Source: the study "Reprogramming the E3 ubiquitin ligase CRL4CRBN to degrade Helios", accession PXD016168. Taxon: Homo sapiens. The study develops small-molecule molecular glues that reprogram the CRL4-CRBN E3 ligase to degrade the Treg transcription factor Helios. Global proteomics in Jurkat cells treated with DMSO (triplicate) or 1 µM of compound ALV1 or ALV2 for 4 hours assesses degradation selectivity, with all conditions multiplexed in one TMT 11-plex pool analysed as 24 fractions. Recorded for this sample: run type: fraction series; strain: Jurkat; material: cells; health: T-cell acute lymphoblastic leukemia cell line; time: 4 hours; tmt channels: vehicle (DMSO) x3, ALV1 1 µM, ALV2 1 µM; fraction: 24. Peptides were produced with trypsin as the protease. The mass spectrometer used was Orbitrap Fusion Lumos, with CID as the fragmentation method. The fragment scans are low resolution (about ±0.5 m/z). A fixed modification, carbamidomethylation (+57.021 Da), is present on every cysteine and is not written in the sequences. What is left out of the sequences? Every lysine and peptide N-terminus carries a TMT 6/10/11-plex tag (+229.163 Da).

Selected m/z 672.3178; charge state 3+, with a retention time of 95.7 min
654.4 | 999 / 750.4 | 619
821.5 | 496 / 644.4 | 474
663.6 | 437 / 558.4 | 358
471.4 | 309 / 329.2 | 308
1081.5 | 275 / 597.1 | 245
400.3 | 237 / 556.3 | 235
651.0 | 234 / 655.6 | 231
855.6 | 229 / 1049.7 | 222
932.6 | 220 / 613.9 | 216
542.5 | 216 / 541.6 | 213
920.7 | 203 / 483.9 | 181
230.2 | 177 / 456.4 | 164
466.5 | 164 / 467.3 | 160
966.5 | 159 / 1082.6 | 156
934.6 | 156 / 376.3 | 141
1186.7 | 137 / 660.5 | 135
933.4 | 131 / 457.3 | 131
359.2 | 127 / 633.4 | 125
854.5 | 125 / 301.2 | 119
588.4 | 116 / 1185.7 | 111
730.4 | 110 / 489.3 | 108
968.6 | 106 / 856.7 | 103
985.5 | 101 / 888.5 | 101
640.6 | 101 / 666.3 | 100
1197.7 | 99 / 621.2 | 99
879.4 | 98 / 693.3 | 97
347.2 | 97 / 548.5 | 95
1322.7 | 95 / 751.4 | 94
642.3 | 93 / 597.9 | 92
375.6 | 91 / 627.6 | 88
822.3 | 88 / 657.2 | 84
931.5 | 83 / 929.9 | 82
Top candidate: DLYEAIDSEGHSYMR
Confidence: 98%
Also possible: none
PTMs: only the fixed ones
Calculated mass: 2013.9305 Da
Backbone bonds with an ion: 8 of 14
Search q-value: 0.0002
Protein: Small integral membrane protein 8 (SMIM8, Q96KF7)
Location: 76-90
Taxon: Homo sapiens
Peaks accounted for: 556.3: y(4); 693.3: y(5); 347.2: y(5)²⁺; 879.4: y(7); 966.5: y(8); 483.9: y(8)²⁺; 1081.5: y(9); 541.6: y(9)²⁺; 621.2: b(3); 821.5: b(5); 934.6: b(6); 1049.7: b(7); 1322.7: b(10); 730.4: b(11)²⁺; 855.6: b(13)²⁺; 633.4: y(11)²⁺ or b(9)²⁺; 750.4: b(4) or y(6); 666.3: parent-H2O³⁺; 822.3: b(5) iso1; 1082.6: y(9) iso1